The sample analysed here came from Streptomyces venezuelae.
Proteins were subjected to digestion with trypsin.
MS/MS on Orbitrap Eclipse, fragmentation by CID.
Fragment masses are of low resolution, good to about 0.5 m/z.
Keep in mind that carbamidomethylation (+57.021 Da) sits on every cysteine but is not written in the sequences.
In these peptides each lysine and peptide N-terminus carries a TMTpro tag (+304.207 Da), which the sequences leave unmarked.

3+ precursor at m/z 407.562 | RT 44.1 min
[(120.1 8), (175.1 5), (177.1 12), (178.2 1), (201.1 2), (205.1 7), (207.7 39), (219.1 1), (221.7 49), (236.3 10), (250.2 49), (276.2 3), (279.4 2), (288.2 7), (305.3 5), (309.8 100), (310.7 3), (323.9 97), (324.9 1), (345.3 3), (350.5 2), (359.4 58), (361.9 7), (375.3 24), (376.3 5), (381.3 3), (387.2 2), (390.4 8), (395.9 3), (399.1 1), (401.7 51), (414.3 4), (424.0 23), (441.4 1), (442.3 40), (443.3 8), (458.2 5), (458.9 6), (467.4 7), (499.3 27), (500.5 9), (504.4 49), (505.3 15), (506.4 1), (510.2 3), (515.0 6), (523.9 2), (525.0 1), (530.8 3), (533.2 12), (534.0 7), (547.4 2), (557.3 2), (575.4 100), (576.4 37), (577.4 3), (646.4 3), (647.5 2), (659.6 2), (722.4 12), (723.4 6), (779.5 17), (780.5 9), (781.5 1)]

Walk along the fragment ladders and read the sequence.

The precursor at m/z 407.562 with charge 3+ has a neutral mass of 1219.664 Da.

From a start of water plus a proton (19.018), the y ions read from the C-terminal end:
y1 175.1: +156.1 = R
y3 375.3: +200.2 = a gap, perhaps A + E, or L/I + S, or T + V
y4 504.4: +129.1 = E
y5 575.4: +71.0 = A
y6 722.4: +147.0 = F
y7 779.5: +57.1 = G
From the final y ion to the full peptide (MH+): 441.2 = H with the terminal +304.21

Beginning at a proton (1.007), read the b ions from the N-terminus:
b1 442.3: +441.3 = H with the terminal +304.21
b2 499.3: +57.0 = G
b3 646.4: +147.1 = F

So far the sequence reads HGFAE<200.2>R, with masses in place of the unread parts.

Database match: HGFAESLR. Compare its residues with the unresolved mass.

SL weighs 200.116, for the gap of 200.2.
Calculated mass 1219.663 Da; observed 1219.664 Da.

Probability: 99%
Peak annotations: 175.1: y1, 375.3: y3, 504.4: y4, 575.4: y5, 722.4: y6, 361.9: y6(2+), 779.5: y7, 390.4: y7(2+), 442.3: b1, 221.7: b1(2+), 499.3: b2, 250.2: b2(2+), 646.4: b3, 323.9: b3(2+), 359.4: b4(2+), 424.0: b5(2+), 467.4: b6(2+), 523.9: b7(2+), 414.3: a1, 401.7: precursor-H2O(3+), 120.1: imm. F, 376.3: y3 isotope, 443.3: b1 isotope, 500.5: b2 isotope, 505.3: y4 isotope, 576.4: y5 isotope, 647.5: b3 isotope, 723.4: y6 isotope, 780.5: y7 isotope